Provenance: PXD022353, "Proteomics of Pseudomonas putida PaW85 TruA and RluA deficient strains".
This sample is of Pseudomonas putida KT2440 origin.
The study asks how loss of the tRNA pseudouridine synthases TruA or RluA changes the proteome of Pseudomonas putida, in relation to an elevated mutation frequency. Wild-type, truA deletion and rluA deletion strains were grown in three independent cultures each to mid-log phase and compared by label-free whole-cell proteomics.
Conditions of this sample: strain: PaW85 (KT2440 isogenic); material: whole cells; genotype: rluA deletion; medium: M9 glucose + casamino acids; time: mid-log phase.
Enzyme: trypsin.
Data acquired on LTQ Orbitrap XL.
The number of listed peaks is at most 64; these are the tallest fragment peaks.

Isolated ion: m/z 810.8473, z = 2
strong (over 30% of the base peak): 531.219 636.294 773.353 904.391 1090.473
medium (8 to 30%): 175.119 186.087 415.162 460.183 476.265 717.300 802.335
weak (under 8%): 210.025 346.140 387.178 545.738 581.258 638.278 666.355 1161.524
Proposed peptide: (-17.03)-QYANAWMHC(+57.02)GMIR [0.99]
Chemical formula: C70H101N21O18S3 | Calculated monoisotopic mass: 1619.6796 Da | Matched intensity: 95% | Bond coverage: 8 of 12 | Protein match: Cysteine--tRNA ligase (cysS, Q88IU4) | Location: 249-261 | Species: Pseudomonas putida | Observed mass: 1619.680 Da
Ion assignments: 175.119 is y1, 186.087 is int. AN, 346.140 is b3, 387.178 is y6^2, 460.183 is b4, 476.265 is y4, 531.219 is b5, 545.738 is y8^2, 581.258 is y9^2, 636.294 is y5, 638.278 is y10^2, 717.300 is b6, 773.353 is y6, 802.335 is p-NH3^2, 904.391 is y7, 1090.473 is y8